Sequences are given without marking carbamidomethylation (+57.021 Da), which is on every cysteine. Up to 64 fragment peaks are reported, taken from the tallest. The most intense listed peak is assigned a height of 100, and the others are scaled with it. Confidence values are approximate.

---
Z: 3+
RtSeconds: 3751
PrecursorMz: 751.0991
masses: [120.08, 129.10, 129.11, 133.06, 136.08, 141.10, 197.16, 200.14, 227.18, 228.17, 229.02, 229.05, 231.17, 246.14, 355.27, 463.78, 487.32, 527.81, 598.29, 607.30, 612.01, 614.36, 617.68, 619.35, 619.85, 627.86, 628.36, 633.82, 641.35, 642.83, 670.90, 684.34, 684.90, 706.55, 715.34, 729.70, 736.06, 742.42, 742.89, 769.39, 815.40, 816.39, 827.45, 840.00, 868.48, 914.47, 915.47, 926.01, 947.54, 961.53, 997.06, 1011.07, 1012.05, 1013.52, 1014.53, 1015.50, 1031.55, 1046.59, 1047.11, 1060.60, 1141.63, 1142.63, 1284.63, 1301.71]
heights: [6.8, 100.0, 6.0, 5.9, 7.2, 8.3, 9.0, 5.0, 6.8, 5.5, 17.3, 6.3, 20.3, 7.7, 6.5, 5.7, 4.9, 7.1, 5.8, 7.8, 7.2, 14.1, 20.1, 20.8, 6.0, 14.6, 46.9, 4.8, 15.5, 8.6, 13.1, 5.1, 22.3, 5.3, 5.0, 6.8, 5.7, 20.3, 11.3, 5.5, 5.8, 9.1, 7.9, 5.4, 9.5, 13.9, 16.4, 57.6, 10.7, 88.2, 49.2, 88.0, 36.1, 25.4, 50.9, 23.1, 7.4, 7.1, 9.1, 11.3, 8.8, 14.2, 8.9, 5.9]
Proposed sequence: KSRVVAGEVQVQRLQGDAVVL (0.90)
Modifications: none; Formula: C97H171N31O30; Calculated monoisotopic mass: 2250.2808 Da; Mass error: -2.4 ppm; Share of listed intensity explained: 26%; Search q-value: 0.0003; Order taken from the database: K1-V9, V11-D17
Explained peaks:
* 129.11 = R immonium
* 231.17 = y2
* 463.78 = b9²⁺
* 527.81 = b10²⁺
* 926.01 = b17²⁺
* 961.53 = b18²⁺
* 1011.07 = b19²⁺
* 1060.60 = b20²⁺

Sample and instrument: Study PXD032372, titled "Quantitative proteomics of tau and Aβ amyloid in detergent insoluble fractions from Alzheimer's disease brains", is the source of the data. Sample: Homo sapiens. Conditions of this sample: material: frontal cortex; clinical group: Alzheimer's disease. Digestion enzyme: Lys-N. Spectra from Orbitrap Eclipse, fragmentation method HCD.